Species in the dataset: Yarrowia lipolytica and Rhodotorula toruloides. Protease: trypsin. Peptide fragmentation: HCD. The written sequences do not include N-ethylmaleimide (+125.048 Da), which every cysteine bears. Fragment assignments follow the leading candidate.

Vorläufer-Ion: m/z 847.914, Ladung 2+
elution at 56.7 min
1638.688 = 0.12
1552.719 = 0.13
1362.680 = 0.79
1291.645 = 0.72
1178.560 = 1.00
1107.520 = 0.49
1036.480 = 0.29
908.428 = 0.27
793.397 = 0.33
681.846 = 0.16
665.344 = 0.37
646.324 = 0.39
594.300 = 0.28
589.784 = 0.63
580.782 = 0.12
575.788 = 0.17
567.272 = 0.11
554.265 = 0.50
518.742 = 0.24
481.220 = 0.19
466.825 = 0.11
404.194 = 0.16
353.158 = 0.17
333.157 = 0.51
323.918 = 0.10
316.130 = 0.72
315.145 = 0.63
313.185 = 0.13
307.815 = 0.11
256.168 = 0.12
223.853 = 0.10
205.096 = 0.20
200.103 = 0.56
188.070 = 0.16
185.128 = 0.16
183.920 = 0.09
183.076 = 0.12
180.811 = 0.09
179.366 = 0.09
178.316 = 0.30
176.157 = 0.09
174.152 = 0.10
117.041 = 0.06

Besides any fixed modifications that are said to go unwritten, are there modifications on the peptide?
No, none to report.

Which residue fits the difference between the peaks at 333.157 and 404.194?
The peaks are 71.037 apart, matching alanine (A) with residue mass 71.037.

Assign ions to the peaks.
* 185.128 = internal LA
* 200.103 = internal AQ
* 205.096 = y1
* 256.168 = internal AAL
* 315.145 = y2-H2O
* 316.130 = y2-NH3
* 333.157 = y2
* 353.158 = b3
* 404.194 = y3
* 481.220 = b4
* 518.742 = b9++
* 554.265 = b10++
* 580.782 = b11-H2O++
* 589.784 = b11++
* 594.300 = b5
* 646.324 = b12++
* 665.344 = b6
* 681.846 = b13++
* 793.397 = b7
* 908.428 = b8
* 1036.480 = b9
* 1107.520 = b10
* 1178.560 = b11
* 1291.645 = b12
* 1362.680 = b13

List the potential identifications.
SQHQLAQDQAALAQW, probability 0.99

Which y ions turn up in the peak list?
y1, y2 and y3.

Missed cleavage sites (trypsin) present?
Count: 0.